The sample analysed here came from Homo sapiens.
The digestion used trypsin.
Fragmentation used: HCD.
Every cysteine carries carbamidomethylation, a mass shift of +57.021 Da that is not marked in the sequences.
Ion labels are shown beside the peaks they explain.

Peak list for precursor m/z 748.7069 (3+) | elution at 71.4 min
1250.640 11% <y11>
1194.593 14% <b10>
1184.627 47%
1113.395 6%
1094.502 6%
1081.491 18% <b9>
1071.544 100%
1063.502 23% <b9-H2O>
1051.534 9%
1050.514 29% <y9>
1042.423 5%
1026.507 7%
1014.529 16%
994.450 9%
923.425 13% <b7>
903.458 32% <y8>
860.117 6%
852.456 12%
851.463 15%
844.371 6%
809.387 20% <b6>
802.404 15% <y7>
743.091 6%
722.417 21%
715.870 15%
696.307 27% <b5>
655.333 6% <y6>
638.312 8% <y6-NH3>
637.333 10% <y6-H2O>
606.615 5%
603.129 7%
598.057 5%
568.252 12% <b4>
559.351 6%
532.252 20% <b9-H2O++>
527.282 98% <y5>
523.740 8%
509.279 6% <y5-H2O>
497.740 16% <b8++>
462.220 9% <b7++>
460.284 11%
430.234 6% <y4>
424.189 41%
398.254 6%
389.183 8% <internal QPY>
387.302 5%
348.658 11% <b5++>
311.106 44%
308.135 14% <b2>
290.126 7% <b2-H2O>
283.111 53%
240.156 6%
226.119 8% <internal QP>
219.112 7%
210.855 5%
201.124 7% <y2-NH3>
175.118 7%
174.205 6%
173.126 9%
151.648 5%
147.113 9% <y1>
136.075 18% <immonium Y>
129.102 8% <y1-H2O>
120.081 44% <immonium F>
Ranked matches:
  (ac)-HQPYQLNASLFTFQPPDAK (prob. 0.99)
Modified residues: acetylation on the N-terminus; Elemental formula: C104H150N26O30; Matched intensity: 50%; Bond coverage: 14 of 18; Source protein: Synaptopodin-2 (SYNPO2, Q9UMS6); Taxon: Homo sapiens; Precursor neutral mass: 2243.099 Da